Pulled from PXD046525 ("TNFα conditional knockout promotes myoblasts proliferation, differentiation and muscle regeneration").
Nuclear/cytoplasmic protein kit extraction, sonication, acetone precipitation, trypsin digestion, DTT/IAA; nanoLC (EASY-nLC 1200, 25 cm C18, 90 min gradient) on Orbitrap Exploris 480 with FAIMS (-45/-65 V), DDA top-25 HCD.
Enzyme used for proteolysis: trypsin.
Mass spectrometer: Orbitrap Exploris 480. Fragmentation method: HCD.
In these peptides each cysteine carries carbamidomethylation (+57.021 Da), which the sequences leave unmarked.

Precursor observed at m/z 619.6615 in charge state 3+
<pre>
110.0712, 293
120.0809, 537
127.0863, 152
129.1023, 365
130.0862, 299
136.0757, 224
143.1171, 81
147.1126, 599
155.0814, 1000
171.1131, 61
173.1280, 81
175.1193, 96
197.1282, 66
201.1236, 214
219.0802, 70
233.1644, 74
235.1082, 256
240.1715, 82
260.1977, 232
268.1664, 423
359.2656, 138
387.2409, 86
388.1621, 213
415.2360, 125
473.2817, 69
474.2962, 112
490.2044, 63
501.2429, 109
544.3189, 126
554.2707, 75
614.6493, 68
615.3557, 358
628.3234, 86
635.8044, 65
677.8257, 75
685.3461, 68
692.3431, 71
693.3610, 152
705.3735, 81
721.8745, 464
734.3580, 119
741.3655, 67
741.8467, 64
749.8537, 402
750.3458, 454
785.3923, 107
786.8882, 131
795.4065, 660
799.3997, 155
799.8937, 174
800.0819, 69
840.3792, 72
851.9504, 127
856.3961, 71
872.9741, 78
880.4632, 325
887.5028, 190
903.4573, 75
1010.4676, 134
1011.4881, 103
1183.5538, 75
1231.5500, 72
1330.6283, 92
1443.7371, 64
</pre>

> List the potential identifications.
{"PGIFGNQQQHYLDVIK": 0.99}

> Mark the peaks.
m/z 110.0712: imm(H)
m/z 120.0809: imm(F)
m/z 127.0863: a2
m/z 129.1023: y1-H2O
m/z 130.0862: y1-NH3
m/z 136.0757: imm(Y)
m/z 143.1171: GI-CO internal
m/z 147.1126: y1
m/z 155.0814: b2
m/z 171.1131: GI internal
m/z 240.1715: a3
m/z 260.1977: y2
m/z 268.1664: b3
m/z 359.2656: y3
m/z 387.2409: a4
m/z 415.2360: b4
m/z 474.2962: y4
m/z 554.2707: b10²⁺
m/z 635.8044: b11²⁺
m/z 692.3431: b12²⁺
m/z 693.3610: y11²⁺
m/z 721.8745: y12²⁺
m/z 749.8537: b13²⁺
m/z 786.8882: y13-NH3²⁺
m/z 795.4065: y13²⁺
m/z 799.3997: b14²⁺
m/z 851.9504: y14²⁺
m/z 880.4632: y15²⁺
m/z 887.5028: y7

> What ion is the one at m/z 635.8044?
m/z 635.8044 is identified as b11²⁺, representing the first 11 residues (PGIFGNQQQHY), charge 2+.

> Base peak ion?
Identity of m/z 155.0814: b2 - the first 2 residues (PG), charge 1+.